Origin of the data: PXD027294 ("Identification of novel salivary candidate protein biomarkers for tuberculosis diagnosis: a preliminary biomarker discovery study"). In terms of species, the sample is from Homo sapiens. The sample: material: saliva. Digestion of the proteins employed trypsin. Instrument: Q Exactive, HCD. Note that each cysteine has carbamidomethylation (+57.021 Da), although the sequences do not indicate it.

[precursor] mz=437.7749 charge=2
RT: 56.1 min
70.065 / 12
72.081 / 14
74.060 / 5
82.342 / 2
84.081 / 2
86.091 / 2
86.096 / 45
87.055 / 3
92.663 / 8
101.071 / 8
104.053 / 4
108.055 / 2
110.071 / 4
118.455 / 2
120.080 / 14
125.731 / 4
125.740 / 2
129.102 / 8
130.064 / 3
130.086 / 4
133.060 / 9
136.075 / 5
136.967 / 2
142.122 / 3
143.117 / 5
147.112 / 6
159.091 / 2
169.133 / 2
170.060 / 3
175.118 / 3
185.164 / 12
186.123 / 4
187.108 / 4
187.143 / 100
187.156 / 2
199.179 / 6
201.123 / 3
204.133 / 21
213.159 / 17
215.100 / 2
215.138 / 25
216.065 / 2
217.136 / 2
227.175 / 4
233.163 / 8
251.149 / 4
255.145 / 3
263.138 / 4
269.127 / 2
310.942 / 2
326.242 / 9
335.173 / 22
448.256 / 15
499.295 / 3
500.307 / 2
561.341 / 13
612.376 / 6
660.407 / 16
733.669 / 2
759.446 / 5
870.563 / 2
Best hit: TLVLLMGK
Match confidence: 99%
Modifications: none | Error: -0.6 ppm | Bonds covered: 6 of 7 | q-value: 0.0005 | From protein: Profilin-1 (PFN1, P07737) | Protein positions: 109-116 | Organism: Homo sapiens | Residues whose order the peaks leave open: T1-L2
Assignments: 72.081 immonium V, 74.060 a1, 84.081 immonium K-NH3, 86.096 immonium L/I, 104.053 immonium M, 129.102 y1-H2O, 130.086 y1-NH3, 147.112 y1, 185.164 int. LV-CO, 186.123 y2-H2O, 187.108 y2-NH3, 187.143 a2, 199.179 int. LL-CO, 204.133 y2, 213.159 int. LV, 215.138 b2, 227.175 int. LL, 326.242 int. LVL, 335.173 y3, 448.256 y4, 561.341 y5, 660.407 y6